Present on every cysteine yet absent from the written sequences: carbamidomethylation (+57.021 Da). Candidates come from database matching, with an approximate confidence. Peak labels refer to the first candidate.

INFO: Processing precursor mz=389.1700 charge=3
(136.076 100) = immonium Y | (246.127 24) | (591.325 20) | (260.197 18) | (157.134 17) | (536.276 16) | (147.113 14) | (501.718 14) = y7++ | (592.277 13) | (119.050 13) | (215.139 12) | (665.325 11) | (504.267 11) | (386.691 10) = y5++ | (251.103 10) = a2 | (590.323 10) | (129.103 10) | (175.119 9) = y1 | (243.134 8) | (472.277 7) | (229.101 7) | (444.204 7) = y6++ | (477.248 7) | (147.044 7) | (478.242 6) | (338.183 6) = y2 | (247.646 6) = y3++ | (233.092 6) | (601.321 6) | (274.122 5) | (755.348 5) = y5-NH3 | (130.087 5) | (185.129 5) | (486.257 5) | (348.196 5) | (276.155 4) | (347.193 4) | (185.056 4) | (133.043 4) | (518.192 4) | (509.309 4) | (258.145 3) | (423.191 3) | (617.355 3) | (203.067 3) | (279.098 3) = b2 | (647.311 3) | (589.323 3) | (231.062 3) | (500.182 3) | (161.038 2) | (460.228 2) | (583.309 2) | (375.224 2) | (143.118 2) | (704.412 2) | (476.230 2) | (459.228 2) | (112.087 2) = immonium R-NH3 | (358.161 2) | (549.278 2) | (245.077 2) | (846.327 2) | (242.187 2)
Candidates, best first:
1. YDDYDRYR - high
Formula: C51H68N14O18
Error: +3.9 ppm
Share of listed intensity explained: 33%
Cleavages seen: 6 of 7
Protein's organism: Homo sapiens
Neutral mass: 1164.488 Da

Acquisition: Sample from Homo sapiens. The sample: strain: HEK293T; material: cells; method: Q Exactive, data-dependent MS/MS. Proteins were cut into peptides with trypsin. Tandem mass spectra were obtained by HCD.